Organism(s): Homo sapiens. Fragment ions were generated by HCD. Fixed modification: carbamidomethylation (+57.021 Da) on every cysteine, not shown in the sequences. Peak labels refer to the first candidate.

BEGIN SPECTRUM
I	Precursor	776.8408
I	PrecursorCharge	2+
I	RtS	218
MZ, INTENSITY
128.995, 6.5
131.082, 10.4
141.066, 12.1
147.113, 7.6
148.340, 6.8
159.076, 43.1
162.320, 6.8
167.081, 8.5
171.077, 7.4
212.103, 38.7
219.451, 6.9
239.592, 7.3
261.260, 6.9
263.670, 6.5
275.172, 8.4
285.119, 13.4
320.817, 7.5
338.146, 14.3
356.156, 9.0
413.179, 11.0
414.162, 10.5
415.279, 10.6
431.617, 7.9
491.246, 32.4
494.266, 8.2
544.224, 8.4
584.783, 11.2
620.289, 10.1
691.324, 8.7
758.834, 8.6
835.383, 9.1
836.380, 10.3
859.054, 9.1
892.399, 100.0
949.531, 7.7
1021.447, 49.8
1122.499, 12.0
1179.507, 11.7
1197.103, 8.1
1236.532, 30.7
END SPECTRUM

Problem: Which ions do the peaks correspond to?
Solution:
y1 +K	147.113
y3 +GA	275.172
y5 +SE	491.246
y6 +E	620.289
y7 +A	691.324
y9 +GS	835.383
y10 +G	892.399
y11 +E	1021.447
y12 +T	1122.499
y13 +G	1179.507
y14 +G	1236.532
b2 +GT	159.076
b2-H2O	141.066
b3-H2O	212.103
b5-H2O	356.156
b6-H2O	413.179
a2	131.082

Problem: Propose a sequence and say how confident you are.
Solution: GTASGGTEGGSAESEGAK (0.99)

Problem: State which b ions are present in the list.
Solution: b2.